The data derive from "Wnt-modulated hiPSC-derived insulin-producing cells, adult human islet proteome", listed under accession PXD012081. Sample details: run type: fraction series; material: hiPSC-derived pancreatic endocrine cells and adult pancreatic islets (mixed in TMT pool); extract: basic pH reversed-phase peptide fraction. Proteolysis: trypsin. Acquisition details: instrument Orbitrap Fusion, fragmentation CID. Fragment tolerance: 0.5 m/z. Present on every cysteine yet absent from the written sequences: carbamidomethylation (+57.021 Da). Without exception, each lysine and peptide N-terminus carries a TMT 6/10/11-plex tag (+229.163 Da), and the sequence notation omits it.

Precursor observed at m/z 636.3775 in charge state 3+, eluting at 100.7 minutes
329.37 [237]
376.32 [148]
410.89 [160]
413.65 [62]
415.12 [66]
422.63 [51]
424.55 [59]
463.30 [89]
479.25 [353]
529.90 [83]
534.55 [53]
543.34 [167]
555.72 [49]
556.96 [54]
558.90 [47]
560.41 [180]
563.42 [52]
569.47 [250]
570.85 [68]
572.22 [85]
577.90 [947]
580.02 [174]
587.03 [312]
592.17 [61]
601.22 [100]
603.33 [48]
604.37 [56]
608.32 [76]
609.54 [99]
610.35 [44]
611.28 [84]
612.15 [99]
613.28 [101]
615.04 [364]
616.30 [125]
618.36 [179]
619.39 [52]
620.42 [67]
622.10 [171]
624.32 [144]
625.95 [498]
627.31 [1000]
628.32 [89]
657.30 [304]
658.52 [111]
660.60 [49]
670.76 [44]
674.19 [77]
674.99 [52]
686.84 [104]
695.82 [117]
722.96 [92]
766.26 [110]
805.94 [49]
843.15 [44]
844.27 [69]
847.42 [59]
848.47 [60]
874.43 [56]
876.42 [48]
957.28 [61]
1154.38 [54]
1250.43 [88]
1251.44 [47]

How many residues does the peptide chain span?
It has 13 residues.

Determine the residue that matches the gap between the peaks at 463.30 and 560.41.
Here the gap is 97.11, a match for proline (P) with its residue mass of 97.05.

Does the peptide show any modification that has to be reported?
No modifications to list.

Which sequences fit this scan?
GRYVDGLFLPPSK
Conf.: 98%

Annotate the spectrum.
m/z 329.37: y4²⁺
m/z 376.32: y1
m/z 410.89: b5²⁺
m/z 463.30: y2
m/z 543.34: y3-NH3
m/z 560.41: y3
m/z 569.47: b8²⁺
m/z 625.95: b9²⁺
m/z 657.30: y4
m/z 722.96: b11²⁺
m/z 766.26: b12²⁺

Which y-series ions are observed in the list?
y1, y2, y3 and y4.

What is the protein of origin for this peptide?
Zinc finger CCCH domain-containing protein 11A (ZC3H11A, O75152), residues 87 to 99 (other genes whose proteins hold it: 2).